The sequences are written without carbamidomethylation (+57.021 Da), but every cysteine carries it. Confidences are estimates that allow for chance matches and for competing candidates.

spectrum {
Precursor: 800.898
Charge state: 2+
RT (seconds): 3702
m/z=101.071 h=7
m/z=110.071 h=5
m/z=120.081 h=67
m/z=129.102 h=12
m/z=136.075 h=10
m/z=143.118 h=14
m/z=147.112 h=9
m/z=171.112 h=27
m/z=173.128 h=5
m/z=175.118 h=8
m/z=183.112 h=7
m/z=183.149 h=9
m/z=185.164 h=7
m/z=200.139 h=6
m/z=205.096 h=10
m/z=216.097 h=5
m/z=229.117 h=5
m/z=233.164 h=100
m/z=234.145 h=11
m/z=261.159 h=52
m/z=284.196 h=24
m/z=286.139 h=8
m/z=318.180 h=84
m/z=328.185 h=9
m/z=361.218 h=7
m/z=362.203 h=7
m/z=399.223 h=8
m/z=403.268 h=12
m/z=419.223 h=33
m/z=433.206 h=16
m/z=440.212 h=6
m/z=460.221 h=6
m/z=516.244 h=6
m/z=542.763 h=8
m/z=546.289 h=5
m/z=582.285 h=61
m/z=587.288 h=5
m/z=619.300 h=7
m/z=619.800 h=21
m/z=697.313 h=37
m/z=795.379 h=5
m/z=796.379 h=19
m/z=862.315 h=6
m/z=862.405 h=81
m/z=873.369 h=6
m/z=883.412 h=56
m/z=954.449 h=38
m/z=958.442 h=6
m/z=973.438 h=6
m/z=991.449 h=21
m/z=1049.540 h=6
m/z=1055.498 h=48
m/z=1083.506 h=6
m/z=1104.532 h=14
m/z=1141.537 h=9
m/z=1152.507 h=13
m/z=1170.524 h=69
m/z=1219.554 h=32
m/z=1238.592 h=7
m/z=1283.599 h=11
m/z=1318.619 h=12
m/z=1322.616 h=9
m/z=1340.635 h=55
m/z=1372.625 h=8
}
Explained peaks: [(147.112, "y1 +K"), (234.145, "y2 +S"), (362.203, "y3 +Q"), (419.223, "y4 +G"), (582.285, "y5 +Y"), (697.313, "y6 +D"), (796.379, "y7 +V"), (883.412, "y8 +S"), (954.449, "y9 +A"), (1055.498, "y10 +T"), (1170.524, "y11 +D"), (1283.599, "y12 +L"), (1340.635, "y13 +G"), (261.159, "b2 +LF"), (318.180, "b3 +G"), (546.289, "b5 +LD"), (129.102, "y1-H2O"), (433.206, "y8-H2O(2+)"), (1152.507, "y11-H2O"), (1322.616, "y13-H2O"), (233.164, "a2"), (143.118, "internal GL-CO"), (171.112, "internal GL"), (205.096, "internal FG"), (216.097, "internal QS"), (229.117, "internal LD"), (286.139, "internal GLD"), (101.071, "Q immonium"), (120.081, "F immonium"), (136.075, "Y immonium")]
Ranking:
- LFGLDTASVDYGQSK, 99%
Mods: none
Theoretical neutral mass: 1599.7781 Da
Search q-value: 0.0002
Residues whose order the peaks leave open: L1-F2

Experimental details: Taxonomy: Actinia fragacea. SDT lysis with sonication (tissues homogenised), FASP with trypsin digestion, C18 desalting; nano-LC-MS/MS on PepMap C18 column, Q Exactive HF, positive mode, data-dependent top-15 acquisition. Recorded for this sample: material: nematocysts; extract: SDT buffer protein extract, trypsin digest. Proteolytic enzyme: trypsin. The mass spectrometer was Q Exactive HF.